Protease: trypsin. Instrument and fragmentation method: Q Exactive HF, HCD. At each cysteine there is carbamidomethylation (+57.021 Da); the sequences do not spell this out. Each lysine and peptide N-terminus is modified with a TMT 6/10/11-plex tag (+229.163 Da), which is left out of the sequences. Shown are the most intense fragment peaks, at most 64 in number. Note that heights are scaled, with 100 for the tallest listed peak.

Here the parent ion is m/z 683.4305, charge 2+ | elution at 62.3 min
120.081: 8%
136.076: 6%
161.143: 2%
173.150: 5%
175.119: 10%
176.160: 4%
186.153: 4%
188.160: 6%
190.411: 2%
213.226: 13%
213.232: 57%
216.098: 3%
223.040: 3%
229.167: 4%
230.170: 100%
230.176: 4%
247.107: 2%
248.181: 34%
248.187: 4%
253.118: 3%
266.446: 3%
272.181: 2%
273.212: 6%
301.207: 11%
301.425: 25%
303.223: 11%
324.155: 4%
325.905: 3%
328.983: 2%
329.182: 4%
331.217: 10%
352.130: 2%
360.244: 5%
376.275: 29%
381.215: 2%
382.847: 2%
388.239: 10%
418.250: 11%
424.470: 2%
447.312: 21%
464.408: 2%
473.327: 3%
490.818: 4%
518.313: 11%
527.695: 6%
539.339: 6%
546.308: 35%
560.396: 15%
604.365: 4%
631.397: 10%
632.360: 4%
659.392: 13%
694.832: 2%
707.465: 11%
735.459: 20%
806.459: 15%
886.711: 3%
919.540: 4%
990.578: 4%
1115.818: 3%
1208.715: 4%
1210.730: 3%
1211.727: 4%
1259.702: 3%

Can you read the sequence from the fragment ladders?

Precursor record: m/z 683.4305 | charge 2+ | neutral mass 1364.846 Da.

For the y series, read from the C-terminus and start from water plus a proton (19.018):
y1 376.275: +357.257 = K(+229.16)
y2 447.312: +71.037 = A
y3 560.396: +113.084 = L/I
y4 707.465: +147.069 = F
Last y ion to MH+: 658.39 = a gap, left open

b fragments, read from the N-terminus, starting with one proton (1.007):
b1 331.217: +330.210 = T with the terminal +229.16
b2 418.250: +87.033 = S
b3 546.308: +128.058 = Q
b4 659.392: +113.084 = L/I
b5 806.459: +147.067 = F
b6 919.540: +113.081 = L/I
b7 990.578: +71.038 = A
MH+ minus water minus the last b ion: 357.27 = K(+229.16)

TSQIFLAK is the matched peptide, and its calculated mass is 1364.843 Da. The masses do not tell L from I, so that choice is not read from the ladders.

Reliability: 99%
Ions assigned: imm. F at 120.081, tag ion at 230.170, a1 at 303.223, internal-SQI at 329.182, b1 at 331.217, y1 at 376.275, b2 at 418.250, y2 at 447.312, b3 at 546.308, y3 at 560.396, a4 at 631.397, b4 at 659.392, y4 at 707.465, b5 at 806.459, b6 at 919.540, b7 at 990.578